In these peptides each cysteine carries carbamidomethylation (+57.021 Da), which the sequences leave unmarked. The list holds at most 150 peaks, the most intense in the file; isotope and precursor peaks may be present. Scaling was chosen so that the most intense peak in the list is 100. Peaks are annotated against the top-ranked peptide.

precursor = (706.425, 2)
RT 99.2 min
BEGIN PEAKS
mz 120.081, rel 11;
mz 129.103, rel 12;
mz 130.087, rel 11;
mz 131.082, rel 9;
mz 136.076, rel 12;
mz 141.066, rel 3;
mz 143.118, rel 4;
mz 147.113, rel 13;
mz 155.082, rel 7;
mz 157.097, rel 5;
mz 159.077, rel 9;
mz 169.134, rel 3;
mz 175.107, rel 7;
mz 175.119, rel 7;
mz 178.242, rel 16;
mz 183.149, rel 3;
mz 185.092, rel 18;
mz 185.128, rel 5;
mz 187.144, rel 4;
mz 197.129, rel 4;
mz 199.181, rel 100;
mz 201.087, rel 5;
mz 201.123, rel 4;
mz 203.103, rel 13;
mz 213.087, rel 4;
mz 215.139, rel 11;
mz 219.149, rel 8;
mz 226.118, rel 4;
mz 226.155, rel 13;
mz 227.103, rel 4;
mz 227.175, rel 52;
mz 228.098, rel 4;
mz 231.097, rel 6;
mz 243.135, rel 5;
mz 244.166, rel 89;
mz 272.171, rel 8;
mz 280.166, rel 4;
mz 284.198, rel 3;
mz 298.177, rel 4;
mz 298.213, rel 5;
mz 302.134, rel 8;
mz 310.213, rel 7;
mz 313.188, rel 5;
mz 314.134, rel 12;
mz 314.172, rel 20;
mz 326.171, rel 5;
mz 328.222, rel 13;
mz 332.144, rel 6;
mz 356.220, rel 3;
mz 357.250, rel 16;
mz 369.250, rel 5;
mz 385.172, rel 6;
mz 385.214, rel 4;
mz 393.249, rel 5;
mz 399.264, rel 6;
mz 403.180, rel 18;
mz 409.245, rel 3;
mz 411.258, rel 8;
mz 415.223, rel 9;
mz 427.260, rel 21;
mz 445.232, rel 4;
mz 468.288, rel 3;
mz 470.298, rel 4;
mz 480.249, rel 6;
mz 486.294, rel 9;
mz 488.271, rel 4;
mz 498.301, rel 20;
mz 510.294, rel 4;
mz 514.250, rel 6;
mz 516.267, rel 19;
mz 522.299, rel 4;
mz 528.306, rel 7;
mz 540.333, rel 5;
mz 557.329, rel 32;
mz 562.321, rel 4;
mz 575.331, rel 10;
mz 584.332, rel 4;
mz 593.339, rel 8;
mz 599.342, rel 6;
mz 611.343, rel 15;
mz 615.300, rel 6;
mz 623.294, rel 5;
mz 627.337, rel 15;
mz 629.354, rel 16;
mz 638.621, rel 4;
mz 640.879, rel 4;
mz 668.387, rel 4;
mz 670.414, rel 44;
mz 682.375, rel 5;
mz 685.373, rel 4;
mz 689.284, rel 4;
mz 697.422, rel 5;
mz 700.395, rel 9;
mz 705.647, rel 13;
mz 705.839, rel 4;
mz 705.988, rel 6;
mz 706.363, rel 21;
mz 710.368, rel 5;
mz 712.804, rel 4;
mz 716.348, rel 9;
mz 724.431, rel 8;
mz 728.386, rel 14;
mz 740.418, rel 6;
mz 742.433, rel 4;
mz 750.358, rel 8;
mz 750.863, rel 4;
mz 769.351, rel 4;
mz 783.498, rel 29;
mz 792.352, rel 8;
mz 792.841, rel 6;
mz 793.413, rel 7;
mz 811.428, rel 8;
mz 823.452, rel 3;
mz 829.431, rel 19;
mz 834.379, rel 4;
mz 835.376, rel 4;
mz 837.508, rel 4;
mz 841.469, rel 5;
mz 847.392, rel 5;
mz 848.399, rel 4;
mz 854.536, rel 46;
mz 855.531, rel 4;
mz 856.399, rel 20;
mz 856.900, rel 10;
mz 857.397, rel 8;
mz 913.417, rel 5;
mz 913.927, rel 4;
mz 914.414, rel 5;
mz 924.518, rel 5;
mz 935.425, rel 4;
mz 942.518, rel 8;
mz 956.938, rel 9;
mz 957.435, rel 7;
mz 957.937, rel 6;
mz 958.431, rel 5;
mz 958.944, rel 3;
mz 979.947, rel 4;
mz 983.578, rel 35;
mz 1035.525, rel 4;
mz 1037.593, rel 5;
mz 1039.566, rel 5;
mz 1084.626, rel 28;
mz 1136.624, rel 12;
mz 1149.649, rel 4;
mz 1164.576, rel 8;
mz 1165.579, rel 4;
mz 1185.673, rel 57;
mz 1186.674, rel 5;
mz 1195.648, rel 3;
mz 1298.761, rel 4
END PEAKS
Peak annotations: [(129.103, "y1-H2O"), (130.087, "y1-NH3"), (147.113, "y1"), (175.107, "internal TT-CO"), (185.092, "internal TT-H2O"), (185.128, "internal AI"), (187.144, "internal LT-CO"), (197.129, "internal LT-H2O"), (199.181, "a2"), (201.087, "internal EA"), (203.103, "internal TT"), (213.087, "internal TE-H2O"), (215.139, "internal LT"), (226.155, "y2-H2O"), (227.175, "b2"), (231.097, "internal TE"), (243.135, "internal EI"), (244.166, "y2"), (298.213, "internal AII"), (302.134, "internal TEA"), (310.213, "b3-H2O"), (314.134, "internal TTE-H2O"), (314.172, "internal EAI"), (328.222, "b3"), (332.144, "internal TTE"), (357.250, "y3"), (369.250, "internal AIIA"), (403.180, "internal TTEA"), (411.258, "b4-H2O"), (445.232, "internal LTTE"), (486.294, "y4"), (557.329, "y5"), (584.332, "y11-H2O++"), (593.339, "y11++"), (611.343, "b6-H2O"), (629.354, "b6"), (640.879, "y12-H2O++"), (670.414, "y6"), (697.422, "prec-H2O++"), (724.431, "b7-H2O"), (742.433, "b7"), (783.498, "y7"), (837.508, "b8-H2O"), (854.536, "y8"), (855.531, "y8 13C"), (983.578, "y9"), (1037.593, "b10-H2O"), (1084.626, "y10"), (1185.673, "y11"), (1186.674, "y11 13C"), (1298.761, "y12")]
Likeliest peptide: LLTTEAIIAEIPK
Est. probability: 99%
PTMs: none
Calculated mass: 1410.8334 Da
Cleavages seen: 12 of 12
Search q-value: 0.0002
Precursor neutral mass: 1410.835 Da
Cleavage: one end was not made by the enzyme
Stretches of unproven order: none

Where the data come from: The sample under study is from Moorella thermoacetica ATCC 39073. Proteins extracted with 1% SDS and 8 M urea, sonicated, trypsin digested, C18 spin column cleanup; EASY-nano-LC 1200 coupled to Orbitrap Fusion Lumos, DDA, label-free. Recorded for this sample: strain: ATCC 39073. The proteins were cleaved with trypsin. Instrument: Orbitrap Fusion Lumos (fragmentation by HCD).